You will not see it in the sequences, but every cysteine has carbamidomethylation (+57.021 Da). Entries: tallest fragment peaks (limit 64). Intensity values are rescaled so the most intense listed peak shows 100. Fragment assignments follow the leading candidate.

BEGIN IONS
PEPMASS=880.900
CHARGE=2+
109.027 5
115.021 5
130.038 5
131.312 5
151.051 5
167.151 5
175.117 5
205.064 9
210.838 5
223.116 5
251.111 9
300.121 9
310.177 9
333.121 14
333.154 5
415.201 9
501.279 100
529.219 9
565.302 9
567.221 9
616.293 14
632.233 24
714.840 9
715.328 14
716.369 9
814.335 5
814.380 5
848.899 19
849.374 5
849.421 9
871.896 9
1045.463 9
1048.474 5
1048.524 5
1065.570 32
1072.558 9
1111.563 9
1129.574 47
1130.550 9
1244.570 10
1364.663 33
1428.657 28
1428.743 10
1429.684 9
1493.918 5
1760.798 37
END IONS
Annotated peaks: {"y_1": 175.12, "y_4": 501.28, "y_5": 616.29, "y_10": 1129.57, "y_11": 1244.57, "y_13": 1428.66, "y_13²⁺": 714.84, "b_2": 205.06, "b_3": 333.12, "b_6": 632.23, "y_10-CH4SO": 1065.57, "y_10-H2O": 1111.56, "precursor-CH4SO²⁺": 848.90, "precursor-H2O²⁺": 871.90, "int. PM(+15.99)AV": 415.20}
Plausible peptides: {"M(+15.99)GQPSDPM(+15.99)AVVDPQTR": "90%"}
Calculated mass: 1759.7869 Da
Matched intensity: 55%
Protein match: Choline dehydrogenase (CHDH, A0A0B8RT34)
Location: 518-533
Protein's organism: Sus scrofa
Order not fixed by the main ion series: M1-G2, P4-S5, P7-V11, P13-T15

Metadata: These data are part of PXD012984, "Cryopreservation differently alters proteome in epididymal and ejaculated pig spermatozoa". Sample species: Sus scrofa domesticus. The study compares the proteome of fresh and frozen-thawed boar spermatozoa taken from the cauda epididymis and from the ejaculate of the same boars, which differ in how well they survive freezing. Four sperm sources (fresh and frozen-thawed, epididymal and ejaculated) were quantified by SWATH with three technical replicates each. Experimental condition: material: spermatozoa. Digestion enzyme: trypsin. Spectrometer: TripleTOF 5600.